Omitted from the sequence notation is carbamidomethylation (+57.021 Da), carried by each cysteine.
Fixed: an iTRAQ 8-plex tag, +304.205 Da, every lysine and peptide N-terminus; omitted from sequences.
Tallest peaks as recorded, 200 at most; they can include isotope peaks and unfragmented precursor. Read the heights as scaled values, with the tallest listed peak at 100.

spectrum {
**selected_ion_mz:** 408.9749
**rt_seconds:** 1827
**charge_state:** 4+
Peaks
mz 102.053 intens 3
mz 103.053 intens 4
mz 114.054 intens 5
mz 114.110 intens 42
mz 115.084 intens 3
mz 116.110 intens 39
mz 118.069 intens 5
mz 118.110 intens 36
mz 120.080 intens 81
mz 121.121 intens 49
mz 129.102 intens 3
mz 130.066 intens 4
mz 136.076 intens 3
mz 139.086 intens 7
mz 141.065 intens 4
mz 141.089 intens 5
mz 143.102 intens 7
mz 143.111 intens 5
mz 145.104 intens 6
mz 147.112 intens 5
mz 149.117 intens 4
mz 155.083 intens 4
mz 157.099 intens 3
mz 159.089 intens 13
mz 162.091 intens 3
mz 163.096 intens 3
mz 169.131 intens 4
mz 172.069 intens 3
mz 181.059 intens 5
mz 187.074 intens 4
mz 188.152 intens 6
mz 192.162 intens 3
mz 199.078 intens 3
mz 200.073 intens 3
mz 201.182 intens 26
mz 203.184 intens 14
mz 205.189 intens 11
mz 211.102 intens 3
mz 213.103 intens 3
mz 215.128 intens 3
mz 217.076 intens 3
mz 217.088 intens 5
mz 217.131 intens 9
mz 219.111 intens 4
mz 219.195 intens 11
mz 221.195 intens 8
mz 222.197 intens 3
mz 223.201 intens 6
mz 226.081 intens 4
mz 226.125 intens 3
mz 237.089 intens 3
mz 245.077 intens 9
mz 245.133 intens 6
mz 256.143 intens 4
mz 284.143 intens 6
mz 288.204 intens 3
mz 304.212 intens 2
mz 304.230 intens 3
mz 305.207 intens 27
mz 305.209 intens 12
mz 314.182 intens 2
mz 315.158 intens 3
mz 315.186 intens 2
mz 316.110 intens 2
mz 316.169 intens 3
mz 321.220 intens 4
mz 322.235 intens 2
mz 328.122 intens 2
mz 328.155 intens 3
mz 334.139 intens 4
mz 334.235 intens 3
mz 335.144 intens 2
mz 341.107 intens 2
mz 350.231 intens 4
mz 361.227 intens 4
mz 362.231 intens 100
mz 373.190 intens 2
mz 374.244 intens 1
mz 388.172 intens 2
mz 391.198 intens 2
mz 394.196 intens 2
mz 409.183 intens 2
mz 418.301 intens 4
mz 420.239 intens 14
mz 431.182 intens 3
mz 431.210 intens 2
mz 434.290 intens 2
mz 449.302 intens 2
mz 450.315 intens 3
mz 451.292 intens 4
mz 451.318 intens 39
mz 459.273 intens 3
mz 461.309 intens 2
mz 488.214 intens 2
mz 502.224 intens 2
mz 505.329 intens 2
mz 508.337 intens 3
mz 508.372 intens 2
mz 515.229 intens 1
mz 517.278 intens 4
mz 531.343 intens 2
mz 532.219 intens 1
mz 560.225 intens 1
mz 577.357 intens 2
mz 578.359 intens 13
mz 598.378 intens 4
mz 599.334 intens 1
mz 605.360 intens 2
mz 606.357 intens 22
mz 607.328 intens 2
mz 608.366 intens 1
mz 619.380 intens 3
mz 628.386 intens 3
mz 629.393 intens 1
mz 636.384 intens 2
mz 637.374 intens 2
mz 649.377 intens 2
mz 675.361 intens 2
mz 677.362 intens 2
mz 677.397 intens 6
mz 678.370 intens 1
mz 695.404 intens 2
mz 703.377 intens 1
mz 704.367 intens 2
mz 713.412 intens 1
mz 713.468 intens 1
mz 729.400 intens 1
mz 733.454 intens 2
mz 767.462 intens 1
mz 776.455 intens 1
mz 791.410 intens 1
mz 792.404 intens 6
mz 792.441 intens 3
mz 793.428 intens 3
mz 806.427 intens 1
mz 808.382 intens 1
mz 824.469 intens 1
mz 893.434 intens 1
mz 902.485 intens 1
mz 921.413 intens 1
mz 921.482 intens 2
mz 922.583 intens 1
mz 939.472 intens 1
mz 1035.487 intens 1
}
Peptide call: GPFADENFK, 99%
Mods: only the fixed ones
Elemental formula: C61[13C]14H113N17[15N]2O21
Theoretical neutral mass: 1631.8769 Da
Error: -3.9 ppm
Bonds covered: 6 of 8
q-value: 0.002
Organism: Felis catus
Neutral mass: 1631.870 Da
Order not fixed by the main ion series: P2-F3, E6-N7
Peaks accounted for: 451.318 (y(1)) | 598.378 (y(2)) | 362.231 (b(1)) | 606.357 (b(3)) | 677.397 (b(4)) | 792.404 (b(5)) | 1035.487 (b(7)) | 434.290 (y(1)-NH3) | 695.404 (y(3)-NH3) | 939.472 (y(5)-NH3) | 334.235 (a(1)) | 578.359 (a(3)) | 316.110 (int. ADE) | 334.139 (int. FAD) | 102.053 (imm. E) | 305.209 (cleaved tag) | 114.110 (reporter) | 116.110 (reporter) | 118.110 (reporter) | 121.121 (reporter) | 335.144 (int. FAD isotope)

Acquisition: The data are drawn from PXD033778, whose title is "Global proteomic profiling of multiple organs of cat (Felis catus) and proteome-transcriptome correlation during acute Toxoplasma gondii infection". The sample comes from Felis catus. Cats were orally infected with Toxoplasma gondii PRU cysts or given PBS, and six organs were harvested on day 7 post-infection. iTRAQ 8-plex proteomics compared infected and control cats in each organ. Proteolysis: trypsin. The experiment used TripleTOF 5600 as its mass spectrometer.